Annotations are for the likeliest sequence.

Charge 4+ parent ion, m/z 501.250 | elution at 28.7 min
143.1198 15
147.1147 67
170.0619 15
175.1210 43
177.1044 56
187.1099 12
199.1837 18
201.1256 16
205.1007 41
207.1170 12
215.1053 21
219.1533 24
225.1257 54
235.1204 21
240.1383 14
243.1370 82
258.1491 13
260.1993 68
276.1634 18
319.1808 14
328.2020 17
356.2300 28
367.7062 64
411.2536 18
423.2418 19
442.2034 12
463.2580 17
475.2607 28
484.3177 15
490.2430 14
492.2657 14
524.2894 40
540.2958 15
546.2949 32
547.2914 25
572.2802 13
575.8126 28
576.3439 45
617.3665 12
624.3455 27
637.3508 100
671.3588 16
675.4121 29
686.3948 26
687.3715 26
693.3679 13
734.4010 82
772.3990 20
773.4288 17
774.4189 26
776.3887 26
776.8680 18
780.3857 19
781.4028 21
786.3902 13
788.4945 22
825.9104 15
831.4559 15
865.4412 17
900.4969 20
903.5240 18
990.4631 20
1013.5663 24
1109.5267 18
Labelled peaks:
- 175.1210: y1
- 411.2536: y3
- 540.2958: y4
- 637.3508: y5
- 319.1808: y5^2+
- 734.4010: y6
- 367.7062: y6^2+
- 865.4412: y7
- 1109.5267: y9
- 776.3887: y13^2+
- 825.9104: y14^2+
- 205.1007: b2
- 177.1044: a2
- 328.2020: int AQK
Candidate: FGFVDAQKEDMPPEHVR (confidence 0.99)
Modifications: none
Monoisotopic mass: 2000.9414 Da
Bond coverage: 10 of 16
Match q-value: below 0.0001
Protein: Pre-mRNA-processing-splicing factor 8 (PRPF8, Q6P2Q9)
Taxon: Homo sapiens
Observed mass: 2000.971 Da

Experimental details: Derived from Homo sapiens. Conditions of this sample: strain: HK-2; material: cells. The protease used was trypsin. The spectra come from Q Exactive, and fragmentation was by HCD.